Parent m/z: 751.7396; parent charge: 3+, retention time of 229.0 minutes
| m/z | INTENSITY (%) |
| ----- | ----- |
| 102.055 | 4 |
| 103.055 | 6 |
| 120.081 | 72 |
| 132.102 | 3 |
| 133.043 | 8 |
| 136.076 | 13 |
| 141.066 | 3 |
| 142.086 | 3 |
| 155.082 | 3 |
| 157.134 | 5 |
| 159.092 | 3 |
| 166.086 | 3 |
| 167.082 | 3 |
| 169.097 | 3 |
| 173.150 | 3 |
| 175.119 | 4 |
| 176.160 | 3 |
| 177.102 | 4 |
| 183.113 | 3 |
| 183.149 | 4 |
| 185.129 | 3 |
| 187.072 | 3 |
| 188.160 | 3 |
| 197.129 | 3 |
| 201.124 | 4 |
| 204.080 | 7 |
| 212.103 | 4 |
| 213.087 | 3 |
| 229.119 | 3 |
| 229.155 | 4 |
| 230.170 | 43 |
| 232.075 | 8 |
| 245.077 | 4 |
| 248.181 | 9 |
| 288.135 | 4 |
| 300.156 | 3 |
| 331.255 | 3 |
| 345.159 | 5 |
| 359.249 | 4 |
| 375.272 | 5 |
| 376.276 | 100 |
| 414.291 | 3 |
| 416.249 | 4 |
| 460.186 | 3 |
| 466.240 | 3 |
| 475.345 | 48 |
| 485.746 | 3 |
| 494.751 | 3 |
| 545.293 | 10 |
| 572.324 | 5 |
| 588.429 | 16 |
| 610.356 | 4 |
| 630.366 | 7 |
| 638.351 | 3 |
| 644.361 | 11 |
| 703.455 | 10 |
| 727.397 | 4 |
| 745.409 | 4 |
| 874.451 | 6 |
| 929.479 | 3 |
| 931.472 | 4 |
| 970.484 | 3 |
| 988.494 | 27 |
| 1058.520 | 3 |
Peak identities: 376.276 y1 +K[TMT6plex], 475.345 y2 +V, 588.429 y3 +L, 703.455 y4 +D, 416.249 b1 +[TMT6plex]-W, 545.293 b2 +E, 644.361 b3 +V, 745.409 b4 +T, 874.451 b5 +E, 931.472 b6 +G, 988.494 b7 +G, 359.249 y1-NH3, 727.397 b4-H2O, 970.484 b7-H2O, 157.134 int. AL-CO, 183.113 int. VT-H2O, 185.129 int. AL, 187.072 int. EG, 201.124 int. VT, 204.080 int. AC[Carbamidomethyl]-CO, 229.119 int. EV, 232.075 int. AC[Carbamidomethyl], 300.156 int. ALD, 345.159 int. C[Carbamidomethyl]AL, 460.186 int. C[Carbamidomethyl]ALD, 102.055 imm. E, 120.081 imm. F, 133.043 imm. C(cam), 159.092 imm. W, 230.170 whole tag
Putative IDs:
#1 [TMT6plex]-WEVTEGGFAC[Carbamidomethyl]ALDLVK[TMT6plex], 99%
Elemental formula: C97[13C]8H163N21[15N]2O29S
Monoisotopic mass: 2252.1917 Da
Error: +2.3 ppm
Matched intensity: 75%
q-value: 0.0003

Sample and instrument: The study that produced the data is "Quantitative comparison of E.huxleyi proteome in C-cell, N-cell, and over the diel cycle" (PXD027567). Taxonomy: Emiliania huxleyi. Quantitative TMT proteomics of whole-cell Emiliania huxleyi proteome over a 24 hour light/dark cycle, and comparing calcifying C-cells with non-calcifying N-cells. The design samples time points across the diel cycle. The proteins had been digested by trypsin. Acquisition: HCD on Q Exactive HF.